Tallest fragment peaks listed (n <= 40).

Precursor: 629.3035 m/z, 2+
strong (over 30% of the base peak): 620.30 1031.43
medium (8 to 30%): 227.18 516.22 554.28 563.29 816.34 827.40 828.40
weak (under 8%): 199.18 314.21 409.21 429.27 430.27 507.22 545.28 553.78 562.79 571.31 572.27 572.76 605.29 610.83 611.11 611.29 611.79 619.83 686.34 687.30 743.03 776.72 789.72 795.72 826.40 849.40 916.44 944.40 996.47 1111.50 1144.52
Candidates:
1. ILSQEDYFDK: near certain
Modifications: none
Formula: C57H84N12O20
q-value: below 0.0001
Precursor neutral mass: 1256.592 Da
Stretches of unproven order: none
Explained peaks:
- y3+ +FDK, 409.21
- y4+ +Y, 572.27
- y5+ +D, 687.30
- y6+ +E, 816.34
- y7+ +Q, 944.40
- y8+ +S, 1031.43
- y8++, 516.22
- y9+ +L, 1144.52
- y9++, 572.76
- b2+ +IL, 227.18
- b3+ +S, 314.21
- b5+ +QE, 571.31
- b6+ +D, 686.34
- b7+ +Y, 849.40
- b8+ +F, 996.47
- b9+ +D, 1111.50
- y8-H2O++, 507.22
- b5-NH3+, 554.28
- a2+, 199.18
- parent-H2O++, 620.30

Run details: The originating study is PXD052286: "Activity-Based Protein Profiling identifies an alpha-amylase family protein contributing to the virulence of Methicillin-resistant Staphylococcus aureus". The sample was sourced from Staphylococcus aureus. The sample: strain: USA300 JE2; material: cells; medium: tryptic soy agar with 100 mM MgCl2; time: 24 h growth; extract: streptavidin enrichment of probe-labelled proteins. Proteolytic enzyme: trypsin. Mass spectrometer LTQ Orbitrap, fragmentation CID.